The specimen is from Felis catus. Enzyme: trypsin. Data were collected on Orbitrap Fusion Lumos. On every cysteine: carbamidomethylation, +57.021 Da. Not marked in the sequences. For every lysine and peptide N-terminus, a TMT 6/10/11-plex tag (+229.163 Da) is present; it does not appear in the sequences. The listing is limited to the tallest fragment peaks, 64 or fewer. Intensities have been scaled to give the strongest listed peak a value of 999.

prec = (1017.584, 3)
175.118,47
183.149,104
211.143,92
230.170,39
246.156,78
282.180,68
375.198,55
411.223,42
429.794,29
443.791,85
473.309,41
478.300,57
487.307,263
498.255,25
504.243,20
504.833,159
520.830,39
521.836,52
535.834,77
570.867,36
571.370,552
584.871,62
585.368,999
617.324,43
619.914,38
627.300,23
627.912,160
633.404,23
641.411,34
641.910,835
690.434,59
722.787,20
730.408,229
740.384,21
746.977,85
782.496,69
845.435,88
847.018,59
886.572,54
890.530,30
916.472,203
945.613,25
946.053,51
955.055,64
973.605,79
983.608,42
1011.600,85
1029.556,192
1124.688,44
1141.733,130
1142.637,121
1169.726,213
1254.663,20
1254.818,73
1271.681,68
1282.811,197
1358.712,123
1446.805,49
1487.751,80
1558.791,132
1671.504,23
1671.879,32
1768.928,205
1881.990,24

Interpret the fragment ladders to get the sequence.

From precursor m/z 1017.584 and charge 3+, the neutral mass comes to 3049.730 Da.

y series | from C-terminus | start H2O + H+ (19.018):
y1 175.118: +156.100 = R
y2 246.156: +71.038 = A
y3 375.198: +129.042 = E
y4 504.243: +129.045 = E
y5 617.324: +113.081 = L/I
y6 730.408: +113.084 = L/I
y7 845.435: +115.027 = D
y8 916.472: +71.037 = A
y9 1029.556: +113.084 = L/I
y10 1142.637: +113.081 = L/I
y11 1271.681: +129.044 = E
y12 1358.712: +87.031 = S
y13 1487.751: +129.039 = E
y14 1558.791: +71.040 = A
y15 1671.879: +113.088 = L/I
y16 1768.928: +97.049 = P
How far from the last y ion to MH+? 1281.81 = a gap that this step does not resolve

b ladder from the N-terminus, baseline proton = 1.007:
b? 886.572: +885.565 = a gap that this step does not resolve
b? 973.605: +87.033 = S
b? 1169.726: +196.121 = perhaps P + V (order unknown)
b? 1282.811: +113.085 = L/I

Combined: [885.565 Da]S[196.121 Da]LPLAESELLADLLEEAR. These steps give only the mass of each gap. Any L could be I.

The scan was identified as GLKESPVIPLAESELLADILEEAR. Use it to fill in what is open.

(+229.16)-GLK(+229.16)E weighs 885.569, for the gap of 885.565.
PV weighs 196.121, for the gap of 196.121.
Calculated mass 3049.732 Da; observed 3049.730 Da.

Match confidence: high
Ions assigned:
  175.118 y_1+
  183.149 int IP-CO
  211.143 int IP
  230.170 tag ion
  246.156 y_2+
  282.180 int PLA
  375.198 y_3+
  411.223 int PLAE
  443.791 b_4++
  478.300 b_5-H2O++
  487.307 b_5++
  498.255 int PLAES
  504.243 y_4+
  535.834 b_6++
  585.368 b_7++
  617.324 y_5+
  627.300 int PLAESE
  641.910 b_8++
  690.434 b_9++
  730.408 y_6+
  746.977 b_10++
  782.496 b_11++
  845.435 y_7+
  847.018 b_12++
  886.572 b_4+
  890.530 b_13++
  916.472 y_8+
  945.613 a_5+
  946.053 b_14-H2O++
  955.055 b_14++
  973.605 b_5+
  1011.600 b_15++
  1029.556 y_9+
  1141.733 a_7+
  1142.637 y_10+
  1169.726 b_7+
  1254.663 y_11-NH3+
  1254.818 a_8+
  1271.681 y_11+
  1282.811 b_8+
  1358.712 y_12+
  1487.751 y_13+
  1558.791 y_14+
  1671.879 y_15+
  1768.928 y_16+